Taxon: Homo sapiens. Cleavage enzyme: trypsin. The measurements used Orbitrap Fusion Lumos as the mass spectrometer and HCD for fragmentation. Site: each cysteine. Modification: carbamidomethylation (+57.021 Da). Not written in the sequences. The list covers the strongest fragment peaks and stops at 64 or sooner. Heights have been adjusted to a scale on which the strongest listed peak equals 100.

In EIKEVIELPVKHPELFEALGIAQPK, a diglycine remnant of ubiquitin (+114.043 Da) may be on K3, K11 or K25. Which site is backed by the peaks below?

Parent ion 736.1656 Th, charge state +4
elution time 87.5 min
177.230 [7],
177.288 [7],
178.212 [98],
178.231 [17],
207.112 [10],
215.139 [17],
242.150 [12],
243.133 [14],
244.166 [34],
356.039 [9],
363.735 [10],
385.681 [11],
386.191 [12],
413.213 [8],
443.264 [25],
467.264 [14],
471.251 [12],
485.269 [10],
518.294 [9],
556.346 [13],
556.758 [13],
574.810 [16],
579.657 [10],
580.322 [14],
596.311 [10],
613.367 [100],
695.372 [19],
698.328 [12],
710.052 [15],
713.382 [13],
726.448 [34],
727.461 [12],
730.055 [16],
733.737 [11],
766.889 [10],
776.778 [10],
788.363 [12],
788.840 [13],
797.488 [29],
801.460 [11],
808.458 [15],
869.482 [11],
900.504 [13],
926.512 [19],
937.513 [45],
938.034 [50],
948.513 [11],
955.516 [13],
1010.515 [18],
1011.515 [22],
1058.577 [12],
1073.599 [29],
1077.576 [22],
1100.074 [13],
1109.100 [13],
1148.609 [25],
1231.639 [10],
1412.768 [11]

Evidence: b5 at 713.382, b7 at 955.516 and y19(2+) at 1058.577. Fits K3. Does not fit K11. Agreement with y2 at 244.166, y6 at 613.367 and y7 at 726.448 is found for K3 but not for K25. The site is K3, and the peptide is written EIK[GG]EVIELPVKHPELFEALGIAQPK.

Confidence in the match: 99%
Interpreted peaks: a2 215.139, int. ALG 242.150, b2 243.133, y2 244.166, y7(2+) 363.735, y4 443.264, b3-H2O 467.264, b3 485.269, y5 556.346, b9-NH3(2+) 574.810, b4-H2O 596.311, y6 613.367, b5-H2O 695.372, b5 713.382, y7 726.448, y21(3+) 776.778, y8 797.488, b6-H2O 808.458, b14-H2O(2+) 869.482, y23(3+) 900.504, y9 926.512, y17(2+) 937.513, b7 955.516, y19(2+) 1058.577, y10 1073.599, b18-NH3(2+) 1100.074, b9-NH3 1148.609, y13 1412.768